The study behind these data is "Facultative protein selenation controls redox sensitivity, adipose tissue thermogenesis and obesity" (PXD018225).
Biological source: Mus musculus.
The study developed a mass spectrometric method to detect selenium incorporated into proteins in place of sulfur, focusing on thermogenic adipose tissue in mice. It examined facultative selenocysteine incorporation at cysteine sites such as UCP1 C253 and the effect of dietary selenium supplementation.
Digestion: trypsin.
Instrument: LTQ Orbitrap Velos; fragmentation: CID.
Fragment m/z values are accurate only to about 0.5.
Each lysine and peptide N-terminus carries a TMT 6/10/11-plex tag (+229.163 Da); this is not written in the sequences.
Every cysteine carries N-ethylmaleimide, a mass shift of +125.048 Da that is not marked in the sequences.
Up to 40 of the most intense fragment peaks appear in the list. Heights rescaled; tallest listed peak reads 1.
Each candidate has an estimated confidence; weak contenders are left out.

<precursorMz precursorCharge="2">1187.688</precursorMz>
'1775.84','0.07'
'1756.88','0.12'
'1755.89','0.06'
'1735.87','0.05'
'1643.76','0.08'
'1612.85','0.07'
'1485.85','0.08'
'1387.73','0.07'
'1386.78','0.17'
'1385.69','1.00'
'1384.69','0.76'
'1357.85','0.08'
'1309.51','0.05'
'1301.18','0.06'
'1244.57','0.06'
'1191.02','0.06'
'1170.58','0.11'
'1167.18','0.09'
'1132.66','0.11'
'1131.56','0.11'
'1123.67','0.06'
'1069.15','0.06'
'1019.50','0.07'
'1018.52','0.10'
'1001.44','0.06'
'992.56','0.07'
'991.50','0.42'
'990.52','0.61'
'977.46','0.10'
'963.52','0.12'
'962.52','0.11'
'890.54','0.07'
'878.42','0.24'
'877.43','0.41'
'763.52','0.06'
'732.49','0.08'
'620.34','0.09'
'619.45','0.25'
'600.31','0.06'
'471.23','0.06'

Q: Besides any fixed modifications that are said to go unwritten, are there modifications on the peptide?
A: The answer is no.

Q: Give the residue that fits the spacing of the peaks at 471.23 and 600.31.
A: They sit 129.08 apart, and that matches glutamate (E) (residue mass 129.04).

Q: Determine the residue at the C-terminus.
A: K, that is, lysine.

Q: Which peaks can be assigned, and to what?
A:
* 619.45 = y3
* 732.49 = y4
* 890.54 = y6
* 1018.52 = y7
* 1131.56 = y8
* 1384.69 = y11
* 471.23 = b2
* 600.31 = b3
* 763.52 = b4
* 877.43 = b5
* 990.52 = b6
* 1755.89 = b14
* 1001.44 = y7-NH3
* 1756.88 = y14-H2O
* 962.52 = a6
* 620.34 = y3 isotope
* 878.42 = b5 isotope
* 991.50 = b6 isotope
* 1019.50 = y7 isotope

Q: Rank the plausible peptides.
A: LQEYNIPGVIQSAIGWK
Probability: 99%
Alternative assignments: nothing close

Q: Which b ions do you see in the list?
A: b2, b3, b4, b5, b6 and b14.